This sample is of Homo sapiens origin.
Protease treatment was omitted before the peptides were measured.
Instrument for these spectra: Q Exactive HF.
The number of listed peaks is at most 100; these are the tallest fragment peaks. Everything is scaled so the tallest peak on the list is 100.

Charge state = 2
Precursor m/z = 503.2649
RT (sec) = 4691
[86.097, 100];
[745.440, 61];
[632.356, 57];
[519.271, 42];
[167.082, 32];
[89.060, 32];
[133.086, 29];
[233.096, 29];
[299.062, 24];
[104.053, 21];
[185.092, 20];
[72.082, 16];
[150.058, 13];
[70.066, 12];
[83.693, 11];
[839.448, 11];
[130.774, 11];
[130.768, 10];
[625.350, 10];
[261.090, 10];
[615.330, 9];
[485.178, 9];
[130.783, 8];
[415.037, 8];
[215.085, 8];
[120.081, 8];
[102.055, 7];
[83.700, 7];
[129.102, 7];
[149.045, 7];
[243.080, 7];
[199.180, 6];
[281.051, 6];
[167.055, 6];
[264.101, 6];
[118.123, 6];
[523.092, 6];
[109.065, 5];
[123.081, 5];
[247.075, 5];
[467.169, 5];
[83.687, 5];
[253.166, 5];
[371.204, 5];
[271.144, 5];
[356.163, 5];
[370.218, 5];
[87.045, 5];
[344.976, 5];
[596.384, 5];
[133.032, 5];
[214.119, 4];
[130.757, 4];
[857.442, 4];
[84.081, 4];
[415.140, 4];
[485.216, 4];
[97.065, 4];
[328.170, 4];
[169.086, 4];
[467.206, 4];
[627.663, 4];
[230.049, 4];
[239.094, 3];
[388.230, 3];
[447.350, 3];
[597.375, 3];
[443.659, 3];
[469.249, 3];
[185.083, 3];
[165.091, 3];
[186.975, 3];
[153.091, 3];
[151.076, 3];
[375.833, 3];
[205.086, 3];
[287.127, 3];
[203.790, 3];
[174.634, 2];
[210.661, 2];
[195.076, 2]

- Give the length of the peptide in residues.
  Length: 8 residues.

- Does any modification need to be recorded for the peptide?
  No, nothing to report.

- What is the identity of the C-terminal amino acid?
  M, methionine.

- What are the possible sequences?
  EMLIRVNM - 0.99

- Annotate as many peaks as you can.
  150.058 y1 | 264.101 y2 | 519.271 y4 | 632.356 y5 | 745.440 y6 | 261.090 b2 | 247.075 y2-17 | 615.330 y5-17 | 243.080 b2-18 | 356.163 b3-18 | 469.249 b4-18 | 625.350 b5-18 | 839.448 b7-17 | 102.055 a1 | 233.096 a2 | 214.119 int VN | 370.218 int RVN | 72.082 immonium V | 86.097 immonium L/I | 104.053 immonium M

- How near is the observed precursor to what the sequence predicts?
  m/z calculated: 503.2646. Resulting error: +0.5 ppm.

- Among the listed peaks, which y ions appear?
  y1, y2, y4, y5 and y6.

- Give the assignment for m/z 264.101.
  Peak at m/z 264.101, assigned y2: the last 2 residues (NM), charge 1+.

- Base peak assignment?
  Peak m/z 86.097 -> immonium L/I: the immonium ion of leucine or isoleucine.